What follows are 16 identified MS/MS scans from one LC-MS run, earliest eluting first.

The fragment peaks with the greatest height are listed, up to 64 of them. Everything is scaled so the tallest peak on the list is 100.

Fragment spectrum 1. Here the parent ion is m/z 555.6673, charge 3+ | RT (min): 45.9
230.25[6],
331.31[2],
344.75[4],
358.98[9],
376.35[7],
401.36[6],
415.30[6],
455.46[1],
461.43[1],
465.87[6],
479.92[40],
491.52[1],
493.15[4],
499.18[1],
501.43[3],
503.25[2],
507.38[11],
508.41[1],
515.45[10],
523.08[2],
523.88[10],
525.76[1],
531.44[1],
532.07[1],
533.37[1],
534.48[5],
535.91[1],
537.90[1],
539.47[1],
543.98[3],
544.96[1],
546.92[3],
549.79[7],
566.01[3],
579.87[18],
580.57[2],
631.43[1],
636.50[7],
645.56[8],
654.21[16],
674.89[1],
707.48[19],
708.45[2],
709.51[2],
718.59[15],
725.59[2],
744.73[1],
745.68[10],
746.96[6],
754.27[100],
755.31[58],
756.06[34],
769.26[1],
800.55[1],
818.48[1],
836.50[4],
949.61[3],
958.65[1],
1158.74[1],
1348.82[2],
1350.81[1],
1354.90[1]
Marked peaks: y1 at 376.35, y2 at 507.38, y4 at 707.48, y5 at 836.50, y6 at 949.61, y7 2+ at 654.21, b2 2+ at 358.98, b3 2+ at 415.30, b4 at 958.65, b4 2+ at 479.92, b5 2+ at 515.45, b6 at 1158.74, b6 2+ at 579.87, b7 2+ at 645.56, precursor-H2O 3+ at 549.79, y2 13C at 508.41, y4 13C at 708.45
Candidate: [TMT6plex]-EK[TMT6plex]LEAEMK[TMT6plex]
Est. probability: 0.99
Modifications: a TMT 6/10/11-plex tag on the N-terminus, a TMT 6/10/11-plex tag on K2 and a TMT 6/10/11-plex tag on K8; Theoretical neutral mass: 1663.9787 Da; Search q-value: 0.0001; Protein: Structural maintenance of chromosomes protein 2 (SMC2, O95347); Species: Homo sapiens

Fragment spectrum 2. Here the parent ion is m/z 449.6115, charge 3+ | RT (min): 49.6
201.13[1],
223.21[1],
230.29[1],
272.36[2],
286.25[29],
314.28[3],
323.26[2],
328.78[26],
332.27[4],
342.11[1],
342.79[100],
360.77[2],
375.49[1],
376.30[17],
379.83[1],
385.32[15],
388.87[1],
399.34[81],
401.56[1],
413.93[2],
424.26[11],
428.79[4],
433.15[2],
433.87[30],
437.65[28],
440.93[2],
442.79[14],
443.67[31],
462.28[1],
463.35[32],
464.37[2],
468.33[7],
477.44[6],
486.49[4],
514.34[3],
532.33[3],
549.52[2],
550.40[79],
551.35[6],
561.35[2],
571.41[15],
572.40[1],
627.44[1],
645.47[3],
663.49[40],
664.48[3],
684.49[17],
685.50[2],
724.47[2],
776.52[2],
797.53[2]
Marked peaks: y1 at 376.30, y2 at 463.35, y3 at 550.40, y4 at 663.49, y4 2+ at 332.27, y5 at 776.52, b2 at 424.26, b3 at 571.41, b3 2+ at 286.25, b4 at 684.49, b4 2+ at 342.79, b5 at 797.53, b5 2+ at 399.34, b6 2+ at 442.79, b7 2+ at 486.49, y3-H2O at 532.33, y4-H2O at 645.47, y4-H2O 2+ at 323.26, b6-H2O 2+ at 433.87, b7-H2O 2+ at 477.44, precursor-H2O 3+ at 443.67, y2 13C at 464.37, y3 13C at 551.35, b3 13C at 572.40, y4 13C at 664.48, b4 13C at 685.50
Candidate: [TMT6plex]-GHFLLSSK[TMT6plex]
Est. probability: 0.99
Modifications: a TMT 6/10/11-plex tag on the N-terminus and a TMT 6/10/11-plex tag on K8; Theoretical neutral mass: 1345.8124 Da; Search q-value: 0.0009; Protein: E3 ubiquitin-protein ligase TRIM21 (TRIM21, P19474); Species: Homo sapiens

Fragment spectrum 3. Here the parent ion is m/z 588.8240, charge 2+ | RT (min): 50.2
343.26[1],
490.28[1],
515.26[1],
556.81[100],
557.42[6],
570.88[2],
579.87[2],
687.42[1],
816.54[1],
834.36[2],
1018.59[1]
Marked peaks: b2 at 490.28, precursor-H2O 2+ at 579.87
Candidate: [TMT6plex]-LM[Oxidation]PTQWR
Est. probability: 0.90
Modifications: a TMT 6/10/11-plex tag on the N-terminus and oxidation on M2; Theoretical neutral mass: 1175.6324 Da; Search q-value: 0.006; Protein: Cell division cycle 5-like protein (CDC5L, Q99459); Species: Homo sapiens

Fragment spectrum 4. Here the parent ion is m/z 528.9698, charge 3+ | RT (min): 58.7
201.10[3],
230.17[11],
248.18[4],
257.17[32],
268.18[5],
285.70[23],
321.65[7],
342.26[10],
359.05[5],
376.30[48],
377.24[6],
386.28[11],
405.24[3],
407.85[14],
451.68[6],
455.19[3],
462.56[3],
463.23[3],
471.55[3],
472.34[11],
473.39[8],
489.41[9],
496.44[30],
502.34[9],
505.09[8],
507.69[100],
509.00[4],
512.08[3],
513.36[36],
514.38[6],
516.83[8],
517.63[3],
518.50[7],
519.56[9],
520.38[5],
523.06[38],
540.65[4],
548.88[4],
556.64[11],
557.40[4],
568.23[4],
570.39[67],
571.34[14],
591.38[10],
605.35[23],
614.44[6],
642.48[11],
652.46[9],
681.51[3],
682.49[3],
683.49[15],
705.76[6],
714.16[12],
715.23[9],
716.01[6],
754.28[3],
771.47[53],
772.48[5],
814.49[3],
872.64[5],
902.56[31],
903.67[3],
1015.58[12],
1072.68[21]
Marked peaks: y1 at 376.30, y2 at 513.36, y2 2+ at 257.17, y3 at 570.39, y3 2+ at 285.70, y4 at 683.49, y4 2+ at 342.26, y5 at 814.49, y5 2+ at 407.85, y7 2+ at 507.69, b4 at 642.48, b5 at 771.47, b5 2+ at 386.28, b6 at 902.56, b7 at 1015.58, b8 at 1072.68, b9 2+ at 605.35, y2-NH3 at 496.44, a4 at 614.44, b2 or y6 2+ at 472.34, precursor-H2O 3+ at 523.06, y2 13C at 514.38, b5 13C at 772.48, b6 13C at 903.67
Candidate: [TMT6plex]-NQVAEMLGHK[TMT6plex]
Est. probability: 0.99
Modifications: a TMT 6/10/11-plex tag on the N-terminus and a TMT 6/10/11-plex tag on K10; Theoretical neutral mass: 1583.8859 Da; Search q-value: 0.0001; Protein: WD repeat-containing protein 62 (WDR62, O43379); Species: Homo sapiens

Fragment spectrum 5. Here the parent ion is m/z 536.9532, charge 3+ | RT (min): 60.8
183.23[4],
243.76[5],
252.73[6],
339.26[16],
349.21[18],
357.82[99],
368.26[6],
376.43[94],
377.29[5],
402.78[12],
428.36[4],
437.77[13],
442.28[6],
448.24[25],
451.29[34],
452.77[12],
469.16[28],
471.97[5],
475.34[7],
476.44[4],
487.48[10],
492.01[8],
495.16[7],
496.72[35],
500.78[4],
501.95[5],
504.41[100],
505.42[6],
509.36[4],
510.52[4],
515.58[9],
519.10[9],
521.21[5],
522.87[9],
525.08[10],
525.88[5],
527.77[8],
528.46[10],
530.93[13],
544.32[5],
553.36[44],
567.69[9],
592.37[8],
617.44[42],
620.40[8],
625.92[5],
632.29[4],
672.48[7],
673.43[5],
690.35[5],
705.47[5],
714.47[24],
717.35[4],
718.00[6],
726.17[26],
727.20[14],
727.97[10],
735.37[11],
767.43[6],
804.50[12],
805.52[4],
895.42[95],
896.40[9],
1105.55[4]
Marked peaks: y1 at 376.43, y2 at 504.41, y2 2+ at 252.73, y3 at 617.44, y4 at 714.47, y4 2+ at 357.82, y5 2+ at 437.77, b3 at 620.40, b4 at 735.37, b4 2+ at 368.26, b5 at 895.42, b5 2+ at 448.24, b6 2+ at 496.72, b7 at 1105.55, b7 2+ at 553.36, b4-H2O at 717.35, b7-H2O 2+ at 544.32, a3 at 592.37, y1 13C at 377.29, y2 13C at 505.42, b5 13C at 896.40
Candidate: [TMT6plex]-DFQDC[Carbamidomethyl]PLQK[TMT6plex]
Est. probability: 0.99
Modifications: a TMT 6/10/11-plex tag on the N-terminus, carbamidomethylation on C5 and a TMT 6/10/11-plex tag on K9; Theoretical neutral mass: 1607.8383 Da; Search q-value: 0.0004; Protein: Protein GPR108 (GPR108, Q9NPR9); Species: Homo sapiens

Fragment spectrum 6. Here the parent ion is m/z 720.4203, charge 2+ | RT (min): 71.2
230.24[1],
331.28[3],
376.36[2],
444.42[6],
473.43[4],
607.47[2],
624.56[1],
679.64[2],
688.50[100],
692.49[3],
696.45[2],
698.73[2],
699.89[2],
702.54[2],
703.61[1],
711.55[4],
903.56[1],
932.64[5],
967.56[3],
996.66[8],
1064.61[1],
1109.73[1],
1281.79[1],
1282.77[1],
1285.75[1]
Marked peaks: y1 at 376.36, y3 at 624.56, y6 at 996.66, b1 at 331.28, b2 at 444.42, b7 at 1064.61, y3-NH3 at 607.47, precursor-H2O 2+ at 711.55
Candidate: [TMT6plex]-TLPQM[Oxidation]FTK[TMT6plex]
Est. probability: 0.90
Modifications: a TMT 6/10/11-plex tag on the N-terminus, oxidation on M5 and a TMT 6/10/11-plex tag on K8; Theoretical neutral mass: 1438.8260 Da; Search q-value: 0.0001; Protein: Protein transport protein Sec24A (SEC24A, O95486); Species: Homo sapiens

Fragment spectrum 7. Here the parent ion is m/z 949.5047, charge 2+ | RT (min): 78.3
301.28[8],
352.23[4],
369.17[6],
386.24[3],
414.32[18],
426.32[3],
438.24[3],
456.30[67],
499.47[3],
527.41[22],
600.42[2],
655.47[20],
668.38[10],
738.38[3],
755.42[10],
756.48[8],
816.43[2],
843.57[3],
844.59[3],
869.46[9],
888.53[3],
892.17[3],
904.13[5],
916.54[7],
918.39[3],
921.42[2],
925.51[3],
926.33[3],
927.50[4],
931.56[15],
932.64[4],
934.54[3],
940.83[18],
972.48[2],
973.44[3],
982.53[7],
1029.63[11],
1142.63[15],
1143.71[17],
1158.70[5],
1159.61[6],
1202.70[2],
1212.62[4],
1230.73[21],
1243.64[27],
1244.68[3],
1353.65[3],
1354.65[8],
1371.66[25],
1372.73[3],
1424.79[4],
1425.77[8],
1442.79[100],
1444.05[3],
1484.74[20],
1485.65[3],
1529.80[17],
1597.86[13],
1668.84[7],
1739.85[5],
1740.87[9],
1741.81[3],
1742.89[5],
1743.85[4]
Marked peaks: y3 at 369.17, y4 at 456.30, y6 at 668.38, y7 at 755.42, y8 at 869.46, y9 at 982.53, y10 at 1142.63, y11 at 1243.64, y12 at 1371.66, y13 at 1484.74, y14 at 1597.86, b1 at 301.28, b2 at 414.32, b3 at 527.41, b4 at 655.47, b5 at 756.48, b6 at 916.54, b7 at 1029.63, b8 at 1143.71, b9 at 1230.73, b11 at 1442.79, b12 at 1529.80, y3-NH3 at 352.23, y4-H2O at 438.24, y12-H2O at 1353.65, y12-NH3 at 1354.65, b9-H2O at 1212.62, b11-H2O at 1424.79, b11-NH3 at 1425.77, a2 at 386.24, a3 at 499.47, a6 at 888.53, a9 at 1202.70, precursor-H2O 2+ at 940.83, y11 13C at 1244.68, y12 13C at 1372.73, y13 13C at 1485.65
Candidate: [TMT6plex]-ALIQTC[Carbamidomethyl]LNSPDSPPR
Est. probability: 0.99
Modifications: a TMT 6/10/11-plex tag on the N-terminus and carbamidomethylation on C6; Theoretical neutral mass: 1896.9930 Da; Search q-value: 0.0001; Protein: Serum response factor (SRF, P11831); Species: Homo sapiens

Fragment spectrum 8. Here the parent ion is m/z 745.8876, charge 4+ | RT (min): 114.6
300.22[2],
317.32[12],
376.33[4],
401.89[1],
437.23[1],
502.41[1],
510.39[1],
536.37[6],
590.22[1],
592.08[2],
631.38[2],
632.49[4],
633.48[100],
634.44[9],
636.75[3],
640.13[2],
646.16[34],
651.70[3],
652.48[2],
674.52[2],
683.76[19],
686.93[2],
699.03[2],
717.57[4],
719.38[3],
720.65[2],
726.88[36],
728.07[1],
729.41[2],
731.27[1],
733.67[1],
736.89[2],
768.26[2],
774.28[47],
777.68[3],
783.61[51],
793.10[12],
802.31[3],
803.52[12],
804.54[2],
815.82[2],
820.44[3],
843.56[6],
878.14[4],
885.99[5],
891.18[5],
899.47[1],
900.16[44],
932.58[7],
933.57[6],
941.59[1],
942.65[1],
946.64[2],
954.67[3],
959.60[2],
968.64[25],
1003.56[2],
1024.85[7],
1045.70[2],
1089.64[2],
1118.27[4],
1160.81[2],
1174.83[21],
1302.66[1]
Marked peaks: y1 at 376.33, y2 at 536.37, y3 at 633.48, y5 at 803.52, y6 at 932.58, y7 at 1045.70, y10 2+ at 699.03, b4 at 719.38, b5 at 820.44, b10 2+ at 686.93, b12 2+ at 793.10, b13 2+ at 843.56, b14 2+ at 900.16, b15 2+ at 968.64, b15 3+ at 646.16, b17 2+ at 1089.64, b18 2+ at 1118.27, b19 2+ at 1174.83, b19 3+ at 783.61, b14-H2O 2+ at 891.18, a1 or y3 2+ at 317.32, y16 3+ or b16 3+ at 683.76, y3 13C at 634.44, y5 13C at 804.54
Candidate: [TMT6plex]-DMNETLPGERPDTIHLEGLPC[Carbamidomethyl]K[TMT6plex]
Est. probability: 0.99
Modifications: a TMT 6/10/11-plex tag on the N-terminus, carbamidomethylation on C21 and a TMT 6/10/11-plex tag on K22; Theoretical neutral mass: 2979.5200 Da; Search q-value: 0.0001; Protein: A-kinase anchor protein 17A (AKAP17A, Q02040); Species: Homo sapiens

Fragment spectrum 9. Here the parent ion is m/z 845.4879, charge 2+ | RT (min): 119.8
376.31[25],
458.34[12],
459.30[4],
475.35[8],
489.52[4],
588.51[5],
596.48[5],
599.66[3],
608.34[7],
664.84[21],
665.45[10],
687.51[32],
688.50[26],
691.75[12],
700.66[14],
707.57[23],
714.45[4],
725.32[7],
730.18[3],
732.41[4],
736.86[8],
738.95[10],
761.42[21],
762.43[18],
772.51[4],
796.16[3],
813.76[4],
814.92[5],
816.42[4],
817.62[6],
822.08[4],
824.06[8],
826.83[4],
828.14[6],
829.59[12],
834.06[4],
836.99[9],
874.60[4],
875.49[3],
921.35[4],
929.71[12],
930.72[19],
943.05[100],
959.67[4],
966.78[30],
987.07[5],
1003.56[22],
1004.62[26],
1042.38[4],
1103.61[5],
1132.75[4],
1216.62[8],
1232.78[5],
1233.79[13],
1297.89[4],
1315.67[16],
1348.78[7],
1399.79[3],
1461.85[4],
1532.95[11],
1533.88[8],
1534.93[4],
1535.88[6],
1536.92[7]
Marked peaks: y1 at 376.31, y2 at 489.52, y4 at 687.51, y6 at 929.71, y9 at 1232.78, b2 at 458.34, b5 at 761.42, b6 at 874.60, b7 at 1003.56, y10-H2O 2+ at 665.45, b2 13C at 459.30
Candidate: [TMT6plex]-LDTSDLEPTLK[TMT6plex]
Est. probability: 0.99
Modifications: a TMT 6/10/11-plex tag on the N-terminus and a TMT 6/10/11-plex tag on K11; Theoretical neutral mass: 1688.9602 Da; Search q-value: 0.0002; Protein: Serine/threonine-protein kinase PDIK1L (PDIK1L, Q8N165); Species: Homo sapiens

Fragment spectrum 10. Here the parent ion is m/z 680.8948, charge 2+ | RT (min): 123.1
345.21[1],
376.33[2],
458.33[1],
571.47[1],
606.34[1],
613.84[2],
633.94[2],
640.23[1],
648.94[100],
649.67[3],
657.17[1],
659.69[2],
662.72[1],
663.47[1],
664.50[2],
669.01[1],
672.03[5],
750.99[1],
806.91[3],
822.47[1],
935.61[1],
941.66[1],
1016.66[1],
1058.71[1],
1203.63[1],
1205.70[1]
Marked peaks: b7 at 1058.71, precursor-H2O 2+ at 672.03
Candidate: [TMT6plex]-DLIQM[Oxidation]LVQR
Est. probability: 0.90
Modifications: a TMT 6/10/11-plex tag on the N-terminus and oxidation on M5; Theoretical neutral mass: 1359.7747 Da; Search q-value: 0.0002; Protein: DNA topoisomerase 2-beta (TOP2B, Q02880); Species: Homo sapiens

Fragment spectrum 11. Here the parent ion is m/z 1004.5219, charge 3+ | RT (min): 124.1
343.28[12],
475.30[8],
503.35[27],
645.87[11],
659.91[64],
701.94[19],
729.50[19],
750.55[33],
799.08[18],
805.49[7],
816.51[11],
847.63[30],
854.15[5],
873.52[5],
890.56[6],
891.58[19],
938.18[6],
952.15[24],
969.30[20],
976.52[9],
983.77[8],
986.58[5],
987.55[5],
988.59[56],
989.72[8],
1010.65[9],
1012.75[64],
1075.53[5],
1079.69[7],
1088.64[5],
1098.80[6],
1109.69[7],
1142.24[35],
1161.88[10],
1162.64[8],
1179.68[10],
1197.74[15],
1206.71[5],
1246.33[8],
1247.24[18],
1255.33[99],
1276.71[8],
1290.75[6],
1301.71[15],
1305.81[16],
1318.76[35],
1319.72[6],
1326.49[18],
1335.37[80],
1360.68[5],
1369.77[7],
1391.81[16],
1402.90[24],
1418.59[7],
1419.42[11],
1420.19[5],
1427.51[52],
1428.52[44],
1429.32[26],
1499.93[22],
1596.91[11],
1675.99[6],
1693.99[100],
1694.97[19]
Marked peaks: y10 at 1010.65, y11 at 1109.69, y13 at 1305.81, y14 at 1402.90, y14 2+ at 701.94, y15 at 1499.93, y15 2+ at 750.55, y16 at 1596.91, y16 2+ at 799.08, y17 at 1693.99, y17 2+ at 847.63, y19 2+ at 969.30, y20 2+ at 1012.75, y22 2+ at 1098.80, y23 2+ at 1142.24, y24 2+ at 1206.71, y25 2+ at 1255.33, y26 2+ at 1335.37, y26 3+ at 890.56, b1 at 343.28, b2 at 503.35, b4 at 729.50, b5 at 816.51, b6 at 873.52, b7 at 988.59, b8 at 1075.53, b10 at 1318.76, b10 2+ at 659.91, b13 2+ at 805.49, b14 2+ at 854.15, b16 2+ at 952.15, b19 2+ at 1088.64, b22 2+ at 1247.24, b25 2+ at 1369.77, b26 2+ at 1419.42, y17-H2O at 1675.99, y25-H2O 2+ at 1246.33, y26-H2O 2+ at 1326.49, b10-NH3 at 1301.71, b19-H2O 2+ at 1079.69, a2 at 475.30, b21 2+ or y24-H2O 2+ at 1197.74, b7 13C at 989.72, b10 13C at 1319.72, y17 13C at 1694.97
Candidate: [TMT6plex]-LC[Carbamidomethyl]PESGDSSRPPPPPVVSSFAVSGTVR
Est. probability: 0.99
Modifications: a TMT 6/10/11-plex tag on the N-terminus and carbamidomethylation on C2; Theoretical neutral mass: 3010.5385 Da; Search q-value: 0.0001; Protein: Peroxisomal ATPase PEX6 (PEX6, Q13608); Species: Homo sapiens

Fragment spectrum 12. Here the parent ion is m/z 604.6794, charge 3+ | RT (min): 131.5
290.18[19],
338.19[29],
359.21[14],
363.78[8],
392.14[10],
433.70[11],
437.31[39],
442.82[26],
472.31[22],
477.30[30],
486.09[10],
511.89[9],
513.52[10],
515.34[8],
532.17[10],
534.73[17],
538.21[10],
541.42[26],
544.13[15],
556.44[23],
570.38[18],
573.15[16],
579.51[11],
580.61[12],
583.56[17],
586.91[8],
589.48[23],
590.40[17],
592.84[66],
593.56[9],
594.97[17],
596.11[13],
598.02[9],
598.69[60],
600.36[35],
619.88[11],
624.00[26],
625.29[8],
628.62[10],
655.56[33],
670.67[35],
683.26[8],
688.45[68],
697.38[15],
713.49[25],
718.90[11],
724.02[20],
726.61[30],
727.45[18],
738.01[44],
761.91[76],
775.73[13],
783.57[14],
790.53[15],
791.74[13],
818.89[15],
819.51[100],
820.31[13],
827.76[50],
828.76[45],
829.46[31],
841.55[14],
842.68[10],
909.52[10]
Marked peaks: y2 at 338.19, y3 at 437.31, y4 at 600.36, y5 at 713.49, y6 at 841.55, y8 2+ at 515.34, y9 2+ at 544.13, y10 2+ at 579.51, b3 at 556.44, b4 at 655.56, b6 at 783.57, b7 2+ at 442.82, b11 2+ at 688.45, b12 2+ at 738.01, b13 2+ at 819.51, precursor-H2O 3+ at 598.69
Candidate: [TMT6plex]-NLVVAGTSQLYVYR
Est. probability: 0.99
Modifications: a TMT 6/10/11-plex tag on the N-terminus; Theoretical neutral mass: 1811.0144 Da; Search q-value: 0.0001; Protein: Cleavage and polyadenylation specificity factor subunit 1 (CPSF1, Q10570); Species: Homo sapiens

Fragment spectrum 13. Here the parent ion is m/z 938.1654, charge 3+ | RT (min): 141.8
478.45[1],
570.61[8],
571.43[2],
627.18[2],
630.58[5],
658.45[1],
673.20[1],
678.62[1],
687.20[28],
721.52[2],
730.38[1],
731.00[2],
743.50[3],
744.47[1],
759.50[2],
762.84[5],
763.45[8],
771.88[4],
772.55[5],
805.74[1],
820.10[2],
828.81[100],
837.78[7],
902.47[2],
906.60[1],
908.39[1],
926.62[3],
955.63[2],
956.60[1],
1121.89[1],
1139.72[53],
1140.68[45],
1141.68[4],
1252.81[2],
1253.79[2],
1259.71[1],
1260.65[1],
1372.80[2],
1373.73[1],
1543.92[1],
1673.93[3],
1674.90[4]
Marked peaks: y6 at 658.45, y7 at 759.50, y9 at 955.63, y11 at 1139.72, y11 2+ at 570.61, y12 at 1252.81, b5 at 743.50, b10 at 1259.71, b10 2+ at 630.58, b11 2+ at 687.20, b14 at 1673.93, b14 2+ at 837.78, b13-H2O 2+ at 771.88, b14-H2O 2+ at 828.81, b5 13C at 744.47, y9 13C at 956.60, y11 13C at 1140.68, b10 13C at 1260.65
Candidate: [TMT6plex]-EPTSVSENEGISTIPSPVTSPVLSR
Est. probability: 0.90
Modifications: a TMT 6/10/11-plex tag on the N-terminus; Theoretical neutral mass: 2811.4705 Da; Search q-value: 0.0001; Protein: Phospholipase DDHD1 (DDHD1, Q8NEL9); Species: Homo sapiens

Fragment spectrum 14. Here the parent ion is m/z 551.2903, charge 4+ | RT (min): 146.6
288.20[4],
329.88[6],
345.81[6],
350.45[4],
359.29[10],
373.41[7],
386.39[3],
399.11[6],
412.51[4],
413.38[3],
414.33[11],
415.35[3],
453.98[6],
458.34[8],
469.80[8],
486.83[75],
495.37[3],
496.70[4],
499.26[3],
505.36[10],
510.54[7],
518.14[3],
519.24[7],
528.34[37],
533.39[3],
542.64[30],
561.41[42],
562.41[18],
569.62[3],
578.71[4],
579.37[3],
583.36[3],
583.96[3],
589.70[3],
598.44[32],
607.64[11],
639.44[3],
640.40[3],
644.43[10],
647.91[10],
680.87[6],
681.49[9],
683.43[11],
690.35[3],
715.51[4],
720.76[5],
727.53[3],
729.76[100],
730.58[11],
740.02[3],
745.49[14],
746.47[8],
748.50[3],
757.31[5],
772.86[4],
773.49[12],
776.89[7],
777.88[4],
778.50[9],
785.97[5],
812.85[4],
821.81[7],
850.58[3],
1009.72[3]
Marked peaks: y3 at 399.11, y6 at 690.35, y11 2+ at 607.64, y12 2+ at 680.87, y13 2+ at 729.76, y13 3+ at 486.83, y14 2+ at 772.86, b2 at 414.33, b3 at 561.41, b5 at 745.49, b16 3+ at 647.91, y11-H2O 2+ at 598.44, b11-H2O 2+ at 683.43, a3 at 533.39, b2 13C at 415.35, b3 13C at 562.41, b5 13C at 746.47
Candidate: [TMT6plex]-LAFPSPFGHLSEGFSHSR
Est. probability: 0.99
Modifications: a TMT 6/10/11-plex tag on the N-terminus; Theoretical neutral mass: 2201.1221 Da; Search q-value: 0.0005; Protein: Sequestosome-1 (SQSTM1, Q13501); Species: Homo sapiens

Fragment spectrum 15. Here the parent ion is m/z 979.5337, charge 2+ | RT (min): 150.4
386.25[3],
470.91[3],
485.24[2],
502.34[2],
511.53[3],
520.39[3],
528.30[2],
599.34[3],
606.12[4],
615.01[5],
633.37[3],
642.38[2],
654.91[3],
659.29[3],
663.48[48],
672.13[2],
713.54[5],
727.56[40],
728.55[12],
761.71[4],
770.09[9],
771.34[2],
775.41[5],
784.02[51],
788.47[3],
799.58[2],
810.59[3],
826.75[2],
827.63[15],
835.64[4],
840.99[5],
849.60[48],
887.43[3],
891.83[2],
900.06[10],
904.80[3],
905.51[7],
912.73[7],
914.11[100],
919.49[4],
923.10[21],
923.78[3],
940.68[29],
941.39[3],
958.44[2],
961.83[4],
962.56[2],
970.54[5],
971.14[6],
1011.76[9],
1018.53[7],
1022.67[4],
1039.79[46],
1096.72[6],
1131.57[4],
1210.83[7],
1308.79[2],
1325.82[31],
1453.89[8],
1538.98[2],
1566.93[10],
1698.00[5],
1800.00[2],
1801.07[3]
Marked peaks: y5 at 633.37, y8 at 919.49, y9 at 1018.53, y10 at 1131.57, b1 at 386.25, b3 at 599.34, b4 at 728.55, b5 at 827.63, b6 at 940.68, b7 at 1039.79, b8 at 1096.72, b9 at 1210.83, b10 at 1325.82, b10 2+ at 663.48, b11 at 1453.89, b11 2+ at 727.56, b12 at 1566.93, b12 2+ at 784.02, b13 at 1698.00, b13 2+ at 849.60, b14 2+ at 914.11, b5-NH3 at 810.59, b6-NH3 at 923.78, b7-NH3 at 1022.67, b10-NH3 at 1308.79, a5 at 799.58, a6 at 912.73, a7 at 1011.76, a12 at 1538.98
Candidate: [TMT6plex]-RVNEVIVGNDQLMEI
Est. probability: 0.99
Modifications: a TMT 6/10/11-plex tag on the N-terminus; Theoretical neutral mass: 1957.0506 Da; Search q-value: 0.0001; Protein: Translation initiation factor eIF2B subunit gamma (EIF2B3, Q9NR50); Species: Homo sapiens

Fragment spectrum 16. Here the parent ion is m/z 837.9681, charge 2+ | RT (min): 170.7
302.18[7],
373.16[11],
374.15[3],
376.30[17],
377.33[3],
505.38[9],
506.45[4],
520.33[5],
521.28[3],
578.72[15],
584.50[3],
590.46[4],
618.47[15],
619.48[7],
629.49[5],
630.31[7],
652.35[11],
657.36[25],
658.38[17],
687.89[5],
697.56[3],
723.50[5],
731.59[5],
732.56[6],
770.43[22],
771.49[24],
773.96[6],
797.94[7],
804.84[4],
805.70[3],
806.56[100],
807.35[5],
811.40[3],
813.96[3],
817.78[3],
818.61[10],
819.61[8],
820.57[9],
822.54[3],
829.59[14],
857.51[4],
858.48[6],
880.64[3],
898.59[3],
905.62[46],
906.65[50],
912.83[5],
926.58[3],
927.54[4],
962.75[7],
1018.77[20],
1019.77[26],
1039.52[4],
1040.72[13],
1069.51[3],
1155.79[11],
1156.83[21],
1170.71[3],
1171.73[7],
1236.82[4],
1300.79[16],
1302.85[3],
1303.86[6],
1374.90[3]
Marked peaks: y1 at 376.30, y2 at 505.38, y3 at 618.47, y4 at 731.59, y5 at 818.61, y6 at 905.62, y7 at 1018.77, y8 at 1155.79, y8 2+ at 578.72, y9 at 1302.85, y9 2+ at 652.35, b3 at 302.18, b4 at 373.16, b5 at 520.33, b6 at 657.36, b7 at 770.43, b8 at 857.51, b11 at 1170.71, b9-H2O at 926.58, b10-H2O at 1039.52, b4 13C at 374.15, y1 13C at 377.33, y2 13C at 506.45, y3 13C at 619.48
Candidate: [Acetyl]-STAAFHISSLLEK[TMT6plex]
Est. probability: 0.99
Modifications: acetylation on the N-terminus and a TMT 6/10/11-plex tag on K13; Theoretical neutral mass: 1673.9191 Da; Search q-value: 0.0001; Protein: Cullin-associated NEDD8-dissociated protein 2 (CAND2, O75155); Species: Homo sapiens

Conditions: This sample is of Homo sapiens origin. Sample conditions: run type: fraction series; strain: Jurkat; material: cells; health: T-cell acute lymphoblastic leukemia cell line; time: 4 hours; tmt channels: vehicle (DMSO) x3, ALV1 1 µM, ALV2 1 µM; fraction: 11. Proteolysis: trypsin. MS instrument: Orbitrap Fusion Lumos | fragmentation: CID. Fragment m/z values are accurate only to about 0.5.